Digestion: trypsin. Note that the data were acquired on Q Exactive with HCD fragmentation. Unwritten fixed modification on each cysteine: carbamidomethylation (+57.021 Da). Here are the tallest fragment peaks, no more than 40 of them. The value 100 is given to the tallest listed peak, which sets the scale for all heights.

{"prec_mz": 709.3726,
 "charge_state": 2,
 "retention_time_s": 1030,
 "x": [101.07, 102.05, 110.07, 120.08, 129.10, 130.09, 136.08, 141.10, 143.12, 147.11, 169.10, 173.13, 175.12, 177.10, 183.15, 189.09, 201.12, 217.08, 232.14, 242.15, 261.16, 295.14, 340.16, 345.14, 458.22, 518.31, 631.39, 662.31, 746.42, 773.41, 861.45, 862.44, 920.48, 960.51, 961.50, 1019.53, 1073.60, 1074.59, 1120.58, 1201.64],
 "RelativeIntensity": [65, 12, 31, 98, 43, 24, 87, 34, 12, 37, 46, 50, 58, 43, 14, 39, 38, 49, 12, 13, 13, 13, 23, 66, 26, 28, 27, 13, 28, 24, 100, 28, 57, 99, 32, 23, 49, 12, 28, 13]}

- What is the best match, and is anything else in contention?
  SEQLVDDIVIMR, 0.99

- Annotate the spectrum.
  101.07,Q immonium
102.05,E immonium
175.12,y1
189.09,a2
217.08,b2
345.14,b3
458.22,b4
518.31,y4
631.39,y5
746.42,y6
861.45,y7
960.51,y8
1073.60,y9
1201.64,y10